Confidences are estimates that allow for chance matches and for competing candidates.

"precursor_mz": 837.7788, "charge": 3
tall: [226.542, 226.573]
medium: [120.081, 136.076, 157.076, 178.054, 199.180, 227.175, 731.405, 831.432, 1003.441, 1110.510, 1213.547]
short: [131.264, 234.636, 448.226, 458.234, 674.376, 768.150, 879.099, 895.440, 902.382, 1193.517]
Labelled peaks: 895.44 is y7; 448.23 is y7^2; 1110.51 is y9; 227.18 is b2; 831.43 is y7-CH4SO; 199.18 is a2; 120.08 is F immonium; 136.08 is Y immonium
Plausible peptides: {"LLAEDLPYIILFTNPM(+15.99)IEAYR": "60%"}
Precursor neutral mass: 2510.315 Da

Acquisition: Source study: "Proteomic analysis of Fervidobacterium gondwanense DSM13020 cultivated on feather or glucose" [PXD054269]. The analysed material came from Fervidobacterium gondwanense DSM 13020. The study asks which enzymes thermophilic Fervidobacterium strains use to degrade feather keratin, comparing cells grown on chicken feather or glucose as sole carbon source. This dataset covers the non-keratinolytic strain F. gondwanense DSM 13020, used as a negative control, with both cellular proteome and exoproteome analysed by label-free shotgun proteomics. Sample conditions: strain: DSM 13020; genome: CP126501. Proteins were cut into peptides with trypsin. Spectra were acquired on Orbitrap Exploris 480.